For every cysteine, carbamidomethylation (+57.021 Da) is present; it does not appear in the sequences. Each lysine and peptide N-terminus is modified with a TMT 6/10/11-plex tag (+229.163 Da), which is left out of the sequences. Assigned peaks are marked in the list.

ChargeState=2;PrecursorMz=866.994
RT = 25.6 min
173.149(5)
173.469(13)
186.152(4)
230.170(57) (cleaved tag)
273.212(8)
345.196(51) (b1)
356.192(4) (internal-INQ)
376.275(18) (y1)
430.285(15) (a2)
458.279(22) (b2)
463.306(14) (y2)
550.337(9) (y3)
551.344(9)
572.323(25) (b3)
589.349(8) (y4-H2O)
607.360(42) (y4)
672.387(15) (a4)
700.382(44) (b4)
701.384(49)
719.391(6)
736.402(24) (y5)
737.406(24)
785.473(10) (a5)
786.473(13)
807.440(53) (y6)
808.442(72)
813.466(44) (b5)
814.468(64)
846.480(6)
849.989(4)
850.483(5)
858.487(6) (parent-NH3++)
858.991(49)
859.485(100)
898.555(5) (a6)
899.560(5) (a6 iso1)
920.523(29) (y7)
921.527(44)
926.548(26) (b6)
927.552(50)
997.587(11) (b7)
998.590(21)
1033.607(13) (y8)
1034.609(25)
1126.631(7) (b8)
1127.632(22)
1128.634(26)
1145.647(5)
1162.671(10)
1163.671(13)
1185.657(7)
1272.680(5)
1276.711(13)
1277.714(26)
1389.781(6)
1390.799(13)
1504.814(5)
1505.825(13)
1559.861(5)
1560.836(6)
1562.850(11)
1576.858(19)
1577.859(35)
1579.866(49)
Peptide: DINQLIAEGSSK
Assignment confidence: 0.99
Intensity explained: 39%
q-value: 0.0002
Taxon: Chaetomium thermophilum

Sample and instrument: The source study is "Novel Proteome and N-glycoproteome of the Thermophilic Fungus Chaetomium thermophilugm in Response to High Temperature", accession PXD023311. Derived from Thermochaetoides thermophila. Sample conditions: strain: CGMCC 3.17990; material: mycelium; medium: CCM medium; time: 3 days growth; temperature: 30, 50 and 55 °C mixed in one TMT set; fraction: 3. Protein cleavage by trypsin. Acquisition: HCD on Q Exactive Plus.